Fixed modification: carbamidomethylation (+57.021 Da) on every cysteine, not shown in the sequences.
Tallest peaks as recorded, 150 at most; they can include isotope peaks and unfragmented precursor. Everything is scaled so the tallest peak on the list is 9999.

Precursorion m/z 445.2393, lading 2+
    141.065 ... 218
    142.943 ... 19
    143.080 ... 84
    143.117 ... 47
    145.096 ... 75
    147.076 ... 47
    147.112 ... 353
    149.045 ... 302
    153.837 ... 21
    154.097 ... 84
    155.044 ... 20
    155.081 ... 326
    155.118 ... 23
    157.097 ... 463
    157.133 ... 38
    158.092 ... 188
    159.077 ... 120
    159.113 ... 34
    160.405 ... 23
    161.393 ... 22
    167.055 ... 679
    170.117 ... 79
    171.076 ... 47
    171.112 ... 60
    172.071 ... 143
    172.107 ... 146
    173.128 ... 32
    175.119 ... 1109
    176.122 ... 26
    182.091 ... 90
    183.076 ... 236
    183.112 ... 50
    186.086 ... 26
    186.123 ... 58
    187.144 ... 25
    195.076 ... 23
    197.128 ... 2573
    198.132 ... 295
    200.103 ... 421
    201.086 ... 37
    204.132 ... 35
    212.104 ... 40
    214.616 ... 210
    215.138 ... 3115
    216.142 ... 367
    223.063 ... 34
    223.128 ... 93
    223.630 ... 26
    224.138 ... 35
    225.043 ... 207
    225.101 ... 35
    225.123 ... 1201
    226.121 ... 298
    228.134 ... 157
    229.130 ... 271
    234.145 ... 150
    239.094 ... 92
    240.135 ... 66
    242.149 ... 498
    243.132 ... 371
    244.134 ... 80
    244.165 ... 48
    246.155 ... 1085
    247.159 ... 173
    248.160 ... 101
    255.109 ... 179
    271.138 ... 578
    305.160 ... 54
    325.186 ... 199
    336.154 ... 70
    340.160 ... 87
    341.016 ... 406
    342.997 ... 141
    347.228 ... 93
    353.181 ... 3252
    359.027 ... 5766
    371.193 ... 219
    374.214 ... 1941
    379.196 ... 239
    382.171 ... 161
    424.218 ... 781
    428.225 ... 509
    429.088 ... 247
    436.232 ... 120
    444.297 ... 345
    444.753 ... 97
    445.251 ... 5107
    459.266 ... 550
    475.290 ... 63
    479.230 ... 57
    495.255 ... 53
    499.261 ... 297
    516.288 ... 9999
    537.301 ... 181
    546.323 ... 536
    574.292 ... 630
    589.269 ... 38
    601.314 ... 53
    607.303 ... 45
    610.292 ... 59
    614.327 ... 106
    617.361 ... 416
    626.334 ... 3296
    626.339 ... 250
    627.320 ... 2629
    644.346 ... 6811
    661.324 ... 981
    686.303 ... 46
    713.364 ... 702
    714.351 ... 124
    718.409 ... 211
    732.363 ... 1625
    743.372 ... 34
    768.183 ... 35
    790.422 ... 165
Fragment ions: 147.112 = y1; 155.044 = b2-NH3; 172.071 = b2; 234.145 = y2; 255.109 = b3-H2O; 347.228 = y3; 436.232 = p-H2O²⁺; 475.290 = y4; 546.323 = y5; 617.361 = y6; 718.409 = y7; 743.372 = b8
Shortlist:
  GNTAAQLSK | 90%
PTMs: none
Share of listed intensity explained: 3%
Backbone bonds with an ion: 7 of 8
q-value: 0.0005
Protein: Leukocyte elastase inhibitor (SERPINB1, P30740)
Residues: 48-56
Order not shown by the fragments: G1-N2

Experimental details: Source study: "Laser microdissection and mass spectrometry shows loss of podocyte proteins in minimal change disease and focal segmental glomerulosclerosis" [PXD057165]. Organism of origin: Homo sapiens. Observational proteomic study comparing podocyte proteins in laser-microdissected glomeruli from kidney biopsies of adults with minimal change disease and primary focal segmental glomerulosclerosis against membranous nephropathy (proteinuric control) and time-zero kidney transplant biopsies (nonproteinuric control). Each case was processed and analysed separately by label-free LC-MS/MS. Recorded for this sample: material: kidney glomeruli (laser-microdissected, FFPE biopsy); clinical group: membranous nephropathy. The protease here was trypsin. Instrument: Q Exactive.